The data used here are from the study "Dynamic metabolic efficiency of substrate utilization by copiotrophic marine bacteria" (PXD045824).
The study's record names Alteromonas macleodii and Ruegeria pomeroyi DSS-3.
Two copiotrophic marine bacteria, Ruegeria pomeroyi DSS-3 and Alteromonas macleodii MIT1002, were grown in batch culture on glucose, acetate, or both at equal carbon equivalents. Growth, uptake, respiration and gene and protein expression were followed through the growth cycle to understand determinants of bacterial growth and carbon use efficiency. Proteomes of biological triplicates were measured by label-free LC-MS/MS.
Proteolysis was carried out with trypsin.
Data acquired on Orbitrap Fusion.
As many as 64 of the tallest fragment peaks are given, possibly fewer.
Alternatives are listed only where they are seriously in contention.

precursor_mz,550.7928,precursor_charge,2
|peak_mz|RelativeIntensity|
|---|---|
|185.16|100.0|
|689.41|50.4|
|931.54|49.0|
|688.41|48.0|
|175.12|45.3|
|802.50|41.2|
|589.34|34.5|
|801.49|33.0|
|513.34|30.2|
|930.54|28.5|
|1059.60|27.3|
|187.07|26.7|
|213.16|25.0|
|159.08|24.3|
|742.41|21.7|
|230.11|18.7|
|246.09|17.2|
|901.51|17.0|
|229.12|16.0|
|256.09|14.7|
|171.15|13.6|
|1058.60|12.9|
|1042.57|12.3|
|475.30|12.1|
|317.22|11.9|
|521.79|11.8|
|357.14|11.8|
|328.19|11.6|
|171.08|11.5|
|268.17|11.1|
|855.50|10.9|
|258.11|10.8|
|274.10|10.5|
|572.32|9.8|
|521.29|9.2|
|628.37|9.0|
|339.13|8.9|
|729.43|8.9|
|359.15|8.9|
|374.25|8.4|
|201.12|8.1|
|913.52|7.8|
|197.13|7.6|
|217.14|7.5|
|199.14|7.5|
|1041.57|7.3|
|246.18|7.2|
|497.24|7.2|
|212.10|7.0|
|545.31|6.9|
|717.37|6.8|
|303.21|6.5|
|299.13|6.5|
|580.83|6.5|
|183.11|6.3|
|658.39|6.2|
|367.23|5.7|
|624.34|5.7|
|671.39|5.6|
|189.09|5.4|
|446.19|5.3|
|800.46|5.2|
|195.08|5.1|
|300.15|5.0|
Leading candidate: GGMLNDPVAVK
Match probability: 90%
Mods: none
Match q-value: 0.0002
Protein's organism: Ruegeria pomeroyi
Measured neutral mass: 1099.571 Da
Order not shown by the fragments: G1-M3, P7-V8, V10-K11
Peak identities:
y5: 513.34
y7: 742.41
b3: 246.09
y3: 317.22
y8: 855.50
y6: 628.37
y2: 246.18